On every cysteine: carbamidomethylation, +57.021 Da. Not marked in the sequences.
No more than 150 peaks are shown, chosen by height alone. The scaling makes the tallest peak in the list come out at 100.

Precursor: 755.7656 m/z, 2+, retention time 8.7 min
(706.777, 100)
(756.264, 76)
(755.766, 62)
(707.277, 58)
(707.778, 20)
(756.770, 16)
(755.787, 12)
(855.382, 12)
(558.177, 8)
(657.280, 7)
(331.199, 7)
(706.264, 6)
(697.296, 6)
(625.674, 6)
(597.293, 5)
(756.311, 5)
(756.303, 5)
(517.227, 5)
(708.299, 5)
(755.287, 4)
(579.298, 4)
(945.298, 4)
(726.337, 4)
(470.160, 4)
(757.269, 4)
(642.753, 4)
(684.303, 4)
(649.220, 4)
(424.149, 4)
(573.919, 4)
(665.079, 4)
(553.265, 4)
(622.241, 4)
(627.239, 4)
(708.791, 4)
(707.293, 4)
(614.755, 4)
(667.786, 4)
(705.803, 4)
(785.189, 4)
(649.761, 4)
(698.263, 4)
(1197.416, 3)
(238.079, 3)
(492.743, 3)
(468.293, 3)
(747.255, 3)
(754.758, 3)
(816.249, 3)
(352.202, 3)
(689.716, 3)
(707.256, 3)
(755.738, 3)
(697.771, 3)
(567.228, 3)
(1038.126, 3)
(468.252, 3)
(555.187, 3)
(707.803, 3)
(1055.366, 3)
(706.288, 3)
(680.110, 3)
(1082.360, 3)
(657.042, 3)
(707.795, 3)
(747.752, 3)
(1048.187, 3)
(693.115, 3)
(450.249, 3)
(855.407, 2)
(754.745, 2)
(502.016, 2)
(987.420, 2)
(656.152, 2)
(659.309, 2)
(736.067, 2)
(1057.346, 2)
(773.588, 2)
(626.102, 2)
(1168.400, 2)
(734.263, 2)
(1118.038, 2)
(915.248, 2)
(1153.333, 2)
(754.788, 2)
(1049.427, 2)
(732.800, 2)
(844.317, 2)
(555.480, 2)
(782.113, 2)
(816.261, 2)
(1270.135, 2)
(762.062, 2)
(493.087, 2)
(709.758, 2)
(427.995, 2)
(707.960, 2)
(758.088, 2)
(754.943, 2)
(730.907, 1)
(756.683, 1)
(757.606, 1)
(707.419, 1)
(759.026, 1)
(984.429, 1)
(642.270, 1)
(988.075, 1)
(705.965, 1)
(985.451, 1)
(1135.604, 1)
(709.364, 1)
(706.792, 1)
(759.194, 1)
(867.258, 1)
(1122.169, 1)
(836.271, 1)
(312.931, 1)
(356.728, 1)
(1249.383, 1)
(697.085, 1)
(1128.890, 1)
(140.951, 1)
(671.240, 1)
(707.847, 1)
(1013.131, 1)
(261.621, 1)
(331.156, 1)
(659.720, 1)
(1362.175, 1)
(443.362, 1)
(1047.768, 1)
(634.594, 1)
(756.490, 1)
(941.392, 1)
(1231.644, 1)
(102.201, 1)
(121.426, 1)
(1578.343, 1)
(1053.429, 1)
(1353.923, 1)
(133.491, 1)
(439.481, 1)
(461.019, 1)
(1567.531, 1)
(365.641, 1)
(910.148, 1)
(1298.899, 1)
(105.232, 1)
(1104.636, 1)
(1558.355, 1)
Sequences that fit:
  DS(ph)DEEEEEHPSK, 99%
Calculated mass: 1509.5144 Da
Error: +1.5 ppm
Matched intensity: 57%
Bond coverage: 8 of 11
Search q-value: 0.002
From protein: Nuclear pore complex protein Nup98-Nup96 (NUP98, P52948)
Peptide ends: one end was not made by the enzyme
Fragment assignments:
706.777,p-H3PO4++
756.264,p++ isotope
755.766,p++
707.277,p-H3PO4++ isotope
707.778,p-H3PO4++ 2nd isotope
855.382,y7
558.177,b5-H3PO4
331.199,y3
597.293,y5
579.298,y5-H2O
945.298,b8-H3PO4
726.337,y6
614.755,y10++
785.189,b6
698.263,y11++
747.255,p-NH3++
816.249,b7-H3PO4
468.252,y4
1082.360,b9-H3PO4
747.752,p-NH3++ isotope
450.249,y4-H2O
656.152,b5
984.429,y8

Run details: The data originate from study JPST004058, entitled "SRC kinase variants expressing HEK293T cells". Species: Homo sapiens. Sample conditions: strain: HEK293T; material: cell lysate; extract: TiO2 phosphopeptide enrichment; genotype: GFP only (control). The proteins had been digested by trypsin.